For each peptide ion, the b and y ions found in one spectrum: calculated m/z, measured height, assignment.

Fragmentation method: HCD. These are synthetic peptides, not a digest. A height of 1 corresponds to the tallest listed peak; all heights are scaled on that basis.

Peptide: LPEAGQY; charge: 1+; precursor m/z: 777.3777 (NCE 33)
* 182.081;0.04 "y1+"
* 211.144;0.63 "b2+"
* 310.140;0.20 "y2+"
* 340.187;0.89 "b3+"
* 367.161;0.09 "y3+"
* 411.224;0.55 "b4+"
* 438.198;0.18 "y4+"
* 468.245;0.28 "b5+"
* 567.241;0.02 "y5+"
* 596.304;0.40 "b6+"
* 664.294;1.00 "y6+"

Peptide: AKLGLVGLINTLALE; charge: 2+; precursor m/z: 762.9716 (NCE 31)
* 148.060;0.44 "y1+"
* 200.139;0.17 "b2+"
* 261.145;1.00 "y2+"
* 313.223;0.07 "b3+"
* 332.182;0.14 "y3+"
* 370.245;0.03 "b4+"
* 445.266;0.06 "y4+"
* 483.329;0.12 "b5+"
* 490.319;0.02 "b10++"
* 540.842;0.22 "b11++"
* 546.313;0.02 "y5+"
* 582.397;0.25 "b6+"
* 597.384;0.07 "b12++"
* 632.903;0.08 "b13++"
* 639.419;0.07 "b7+"
* 660.356;0.02 "y6+"
* 689.445;0.02 "b14++"
* 752.503;0.19 "b8+"
* 773.440;0.05 "y7+"
* 865.587;0.19 "b9+"
* 943.546;0.02 "y9+"
* 979.630;0.10 "b10+"
* 1080.678;0.18 "b11+"
* 1193.762;0.22 "b12+"
* 1264.799;0.42 "b13+"
* 1377.883;0.02 "b14+"

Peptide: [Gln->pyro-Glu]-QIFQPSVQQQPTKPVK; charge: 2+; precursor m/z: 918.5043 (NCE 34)
* 147.113;0.24 "y1+"
* 225.123;0.03 "b2+"
* 246.181;0.10 "y2+"
* 343.234;0.85 "y3+"
* 372.192;0.54 "b3+"
* 471.329;0.13 "y4+"
* 500.250;0.21 "b4+"
* 572.377;0.06 "y5+"
* 576.840;0.04 "y10++"
* 597.303;0.05 "b5+"
* 668.883;0.87 "y12++"
* 669.429;0.80 "y6+"
* 797.488;0.06 "y7+"
* 925.547;0.16 "y8+"
* 1053.605;0.27 "y9+"
* 1152.674;0.15 "y10+"
* 1239.706;0.12 "y11+"
* 1336.758;1.00 "y12+"

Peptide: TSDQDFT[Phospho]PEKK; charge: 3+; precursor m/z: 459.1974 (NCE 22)
* 147.113;0.31 "y1+"
* 189.087;0.33 "b2+"
* 251.155;0.15 "y4++"
* 275.208;0.15 "y2+"
* 415.196;0.22 "y6++"
* 472.710;0.07 "y7++"
* 501.303;0.19 "y4+"
* 536.739;0.13 "y8++"
* 547.199;0.13 "b5+"
* 594.253;0.96 "y9++"
* 637.769;1.00 "y10++"
* 682.317;0.06 "y5+"
* 694.268;0.04 "b6+"
* 829.386;0.12 "y6+"
* 944.412;0.07 "y7+"

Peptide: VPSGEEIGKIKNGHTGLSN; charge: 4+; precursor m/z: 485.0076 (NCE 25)
* 133.061;0.66 "y1+"
* 197.128;0.17 "b2+"
* 220.093;0.17 "y2+"
* 284.160;0.01 "b3+"
* 341.182;0.02 "b4+"
* 418.235;0.01 "b12+++"
* 482.928;0.02 "b14+++"
* 535.618;0.17 "b16+++"
* 573.313;0.59 "b17+++"
* 580.967;0.12 "y17+++"
* 599.267;0.07 "b6+"
* 602.323;1.00 "b18+++"
* 613.318;0.68 "y18+++"
* 669.878;0.04 "y13++"
* 723.889;0.04 "b14++"
* 870.947;0.04 "y17++"